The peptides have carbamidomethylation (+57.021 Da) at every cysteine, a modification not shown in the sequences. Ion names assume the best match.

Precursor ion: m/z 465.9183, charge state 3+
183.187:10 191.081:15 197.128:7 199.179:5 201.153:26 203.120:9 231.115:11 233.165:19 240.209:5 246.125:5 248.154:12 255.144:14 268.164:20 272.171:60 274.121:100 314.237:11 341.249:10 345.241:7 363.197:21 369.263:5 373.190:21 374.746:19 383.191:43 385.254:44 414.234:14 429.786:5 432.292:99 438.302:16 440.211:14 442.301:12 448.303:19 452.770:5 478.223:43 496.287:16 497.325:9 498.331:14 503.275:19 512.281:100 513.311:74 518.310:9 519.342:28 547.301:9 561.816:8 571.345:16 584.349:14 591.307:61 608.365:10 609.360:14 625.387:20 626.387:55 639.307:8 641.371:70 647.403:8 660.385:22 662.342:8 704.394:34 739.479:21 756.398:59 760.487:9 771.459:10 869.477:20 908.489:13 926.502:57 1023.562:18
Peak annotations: 272.171 (y(2)+ +PR); 385.254 (y(3)+ +I); 513.311 (y(4)+ +Q); 584.349 (y(5)+ +A); 641.371 (y(6)+ +G); 756.398 (y(7)+ +D); 869.477 (y(8)+ +L); 926.502 (y(9)+ +G); 1023.562 (y(10)+ +P); 512.281 (y(10)++); 561.816 (y(11)++ +V); 274.121 (b(2)+ +[+43.0058]-MV); 373.190 (b(3)+ +V); 255.144 (y(2)-NH3+); 496.287 (y(4)-NH3+); 908.489 (y(9)-H2O+); 503.275 (y(10)-H2O++); 246.125 (a(2)+); 197.128 (internal-VP); 268.164 (internal-PGL); 383.191 (internal-PGLD); 440.211 (internal-PGLDG)
Peptide call: [+43.0058]-MVVPGLDGAQIPR
Confidence: almost certain, 99%
Calculated mass: 1394.7340 Da
Precursor mass error: -0.7 ppm
Share of listed intensity explained: 51%
Protein match: Fatty acid synthase (FASN, P49327)
Protein positions: 1159-1171
Measured neutral mass: 1394.733 Da

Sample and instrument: Material from Homo sapiens was analysed. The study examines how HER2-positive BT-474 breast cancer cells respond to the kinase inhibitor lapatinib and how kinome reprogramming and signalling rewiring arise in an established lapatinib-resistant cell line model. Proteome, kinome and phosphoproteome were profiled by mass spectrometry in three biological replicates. Conditions of this sample: strain: BT-474; material: cultured breast cancer cells; extract: full proteome, hydrophilic strong anion exchange fractionation; fraction: 5. Enzyme used for proteolysis: trypsin. Fragmentation type: HCD.